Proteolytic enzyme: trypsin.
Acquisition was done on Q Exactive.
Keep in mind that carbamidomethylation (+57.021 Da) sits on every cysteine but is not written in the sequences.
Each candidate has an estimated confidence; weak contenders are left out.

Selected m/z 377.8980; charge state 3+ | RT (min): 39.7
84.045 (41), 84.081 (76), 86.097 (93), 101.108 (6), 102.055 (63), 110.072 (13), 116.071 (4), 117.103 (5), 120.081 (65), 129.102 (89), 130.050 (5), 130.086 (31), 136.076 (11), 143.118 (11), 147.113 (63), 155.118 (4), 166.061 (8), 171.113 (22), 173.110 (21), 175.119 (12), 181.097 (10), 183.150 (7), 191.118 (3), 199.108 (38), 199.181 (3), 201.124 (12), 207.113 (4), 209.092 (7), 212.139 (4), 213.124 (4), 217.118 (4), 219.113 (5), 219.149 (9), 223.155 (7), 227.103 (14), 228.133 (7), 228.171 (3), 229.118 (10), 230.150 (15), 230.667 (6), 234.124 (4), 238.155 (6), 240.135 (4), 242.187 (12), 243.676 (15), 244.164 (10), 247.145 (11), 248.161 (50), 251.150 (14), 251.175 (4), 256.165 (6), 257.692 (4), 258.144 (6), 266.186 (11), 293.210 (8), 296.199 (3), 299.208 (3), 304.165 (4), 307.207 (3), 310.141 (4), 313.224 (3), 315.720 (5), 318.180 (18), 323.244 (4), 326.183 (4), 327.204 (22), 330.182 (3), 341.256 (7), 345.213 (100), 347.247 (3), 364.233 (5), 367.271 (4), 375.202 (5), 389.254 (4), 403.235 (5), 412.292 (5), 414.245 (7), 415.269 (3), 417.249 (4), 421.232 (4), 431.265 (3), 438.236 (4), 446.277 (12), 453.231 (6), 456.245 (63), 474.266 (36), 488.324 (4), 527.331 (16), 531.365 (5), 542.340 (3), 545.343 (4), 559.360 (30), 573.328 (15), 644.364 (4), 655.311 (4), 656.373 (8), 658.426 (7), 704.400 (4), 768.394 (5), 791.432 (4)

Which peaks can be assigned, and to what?
y_1: 147.113
y_2: 248.161
y_3: 345.213
y_3++: 173.110
y_5: 573.328
y_6: 644.364
y_7: 791.432
b_2: 242.187
b_3: 341.256
b_4: 488.324
b_5: 559.360
b_6: 658.426
y_1-H2O: 129.102
y_1-NH3: 130.086
y_2-H2O: 230.150
y_2-NH3++: 116.071
y_3-H2O: 327.204
y_4-H2O: 456.245
y_4-NH3++: 229.118
b_3-H2O: 323.244
b_5-NH3: 542.340
a_5: 531.365
int AV-CO: 143.118
int AV: 171.113
int PT-H2O: 181.097
int FA-CO: 191.118
int PT: 199.108
int EP-H2O: 209.092
int FA: 219.113
int VF-CO: 219.149
int EP: 227.103
int KV: 228.171
int VF: 247.145
int VFA: 318.180
int VFAV: 417.249
int KVFA: 446.277
imm. E-H2O: 84.045
imm. K-NH3: 84.081
imm. L/I: 86.097
imm. K: 101.108
imm. E: 102.055
imm. F: 120.081

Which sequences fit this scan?
LKVFAVEPTK [99%]